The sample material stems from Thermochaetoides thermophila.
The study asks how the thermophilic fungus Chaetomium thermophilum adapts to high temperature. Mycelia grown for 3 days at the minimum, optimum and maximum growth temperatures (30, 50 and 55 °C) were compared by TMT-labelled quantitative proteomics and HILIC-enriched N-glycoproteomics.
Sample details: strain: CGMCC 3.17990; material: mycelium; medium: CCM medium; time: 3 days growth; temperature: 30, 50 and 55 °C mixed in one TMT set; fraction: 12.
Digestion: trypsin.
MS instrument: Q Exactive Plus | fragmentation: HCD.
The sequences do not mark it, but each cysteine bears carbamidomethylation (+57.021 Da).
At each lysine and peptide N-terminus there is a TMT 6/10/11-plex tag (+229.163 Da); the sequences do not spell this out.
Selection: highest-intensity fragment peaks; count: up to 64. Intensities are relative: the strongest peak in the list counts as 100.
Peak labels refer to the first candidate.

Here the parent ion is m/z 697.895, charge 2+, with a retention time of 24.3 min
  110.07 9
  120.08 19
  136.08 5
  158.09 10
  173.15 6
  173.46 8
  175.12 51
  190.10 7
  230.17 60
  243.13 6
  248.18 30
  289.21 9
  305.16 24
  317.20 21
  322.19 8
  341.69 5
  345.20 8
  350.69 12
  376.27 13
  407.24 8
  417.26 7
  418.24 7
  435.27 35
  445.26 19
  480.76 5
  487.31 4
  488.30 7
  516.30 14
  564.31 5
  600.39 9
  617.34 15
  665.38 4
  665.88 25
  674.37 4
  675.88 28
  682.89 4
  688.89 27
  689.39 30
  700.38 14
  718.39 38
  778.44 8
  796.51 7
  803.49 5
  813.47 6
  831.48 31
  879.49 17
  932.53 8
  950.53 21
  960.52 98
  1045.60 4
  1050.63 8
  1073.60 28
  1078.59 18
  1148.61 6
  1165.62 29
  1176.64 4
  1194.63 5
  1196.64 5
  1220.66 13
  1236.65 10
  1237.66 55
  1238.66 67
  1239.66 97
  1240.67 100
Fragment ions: imm. F = 120.08, y1-NH3 = 158.09, y1 = 175.12, intact tag = 230.17, internal LE = 243.13, a1 = 289.21, y2-NH3 = 305.16, b1 = 317.20, y2 = 322.19, a2 = 417.26, y3-NH3 = 418.24, y3 = 435.27, b2 = 445.26, a3 = 488.30, b3 = 516.30, y4 = 564.31, b4 = 617.34, precursor-H2O²⁺ = 688.89, precursor-NH3²⁺ = 689.39, b5-H2O = 700.38, b5 = 718.39, y6 = 778.44, b6-H2O = 813.47, b6 = 831.48, y7 = 879.49, y8-H2O = 932.53, y8 = 950.53, b7 = 960.52, a8 = 1045.60, b8 = 1073.60, y9 = 1078.59, b9 = 1220.66
First choice: SQATTLEIFR
Estimated probability: 99%
PTMs: only the fixed ones; Elemental formula: C59[13C]4H104N15[15N]O19; Protein's organism: Chaetomium thermophilum; Observed mass: 1393.775 Da; Order not fixed by the main ion series: none